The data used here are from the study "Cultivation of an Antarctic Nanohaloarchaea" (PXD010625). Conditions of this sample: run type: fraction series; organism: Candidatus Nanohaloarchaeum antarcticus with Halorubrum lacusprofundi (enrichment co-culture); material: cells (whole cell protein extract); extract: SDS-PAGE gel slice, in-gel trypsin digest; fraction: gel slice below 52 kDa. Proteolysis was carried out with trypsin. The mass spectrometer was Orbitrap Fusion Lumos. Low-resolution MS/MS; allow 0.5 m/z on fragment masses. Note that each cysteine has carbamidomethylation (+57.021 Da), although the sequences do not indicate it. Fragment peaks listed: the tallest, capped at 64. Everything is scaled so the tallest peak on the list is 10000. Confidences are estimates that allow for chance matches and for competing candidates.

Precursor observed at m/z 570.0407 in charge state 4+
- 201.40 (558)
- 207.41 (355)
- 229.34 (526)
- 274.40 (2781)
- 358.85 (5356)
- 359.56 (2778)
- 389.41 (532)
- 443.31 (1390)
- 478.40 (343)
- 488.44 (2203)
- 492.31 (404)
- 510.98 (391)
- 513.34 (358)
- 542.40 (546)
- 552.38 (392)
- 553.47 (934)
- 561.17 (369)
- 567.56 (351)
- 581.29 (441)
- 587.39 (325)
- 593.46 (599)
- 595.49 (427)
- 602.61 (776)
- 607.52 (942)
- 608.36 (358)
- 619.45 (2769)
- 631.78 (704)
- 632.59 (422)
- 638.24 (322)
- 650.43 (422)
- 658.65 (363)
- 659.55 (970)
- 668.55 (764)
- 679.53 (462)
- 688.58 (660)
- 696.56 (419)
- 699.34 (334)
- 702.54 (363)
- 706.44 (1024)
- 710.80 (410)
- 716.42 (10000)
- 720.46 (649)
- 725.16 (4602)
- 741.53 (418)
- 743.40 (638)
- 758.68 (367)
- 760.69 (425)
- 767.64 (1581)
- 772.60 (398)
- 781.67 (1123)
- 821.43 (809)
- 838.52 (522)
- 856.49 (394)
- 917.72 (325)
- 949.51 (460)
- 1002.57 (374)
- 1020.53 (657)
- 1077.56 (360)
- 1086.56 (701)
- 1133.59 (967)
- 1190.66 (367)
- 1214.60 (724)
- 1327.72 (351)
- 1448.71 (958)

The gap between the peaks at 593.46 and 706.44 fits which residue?
A residue mass of 113.08, that of leucine or isoleucine (L/I), matches the observed gap of 112.98.

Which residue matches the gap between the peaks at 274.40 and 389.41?
The residue matching the gap of 115.01 is aspartate (D), residue mass 115.03.

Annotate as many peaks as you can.
- y2, 274.40
- y3, 389.41
- y4, 488.44
- y5, 619.45
- y6, 716.42
- y6²⁺, 358.85
- b4, 478.40
- b5, 593.46
- b6, 706.44
- b7, 821.43
- b8, 949.51
- b9, 1020.53
- b9²⁺, 510.98
- b10, 1133.59
- b10²⁺, 567.56
- b11²⁺, 631.78
- b12²⁺, 696.56
- b13, 1448.71
- b13²⁺, 725.16
- b14²⁺, 781.67

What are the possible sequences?
AYKDDIDKAIEEGIPMVDVR
Estimated confidence: 99%
Other possibilities: none in contention

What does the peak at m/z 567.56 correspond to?
m/z 567.56 is assigned as b10²⁺, that is, the first 10 residues (AYKDDIDKAI), charge 2+.

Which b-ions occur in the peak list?
b4, b5, b6, b7, b8, b9, b10, b11, b12, b13 and b14.

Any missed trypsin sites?
Yes, 2; the enzyme did not cut after K3 and K8.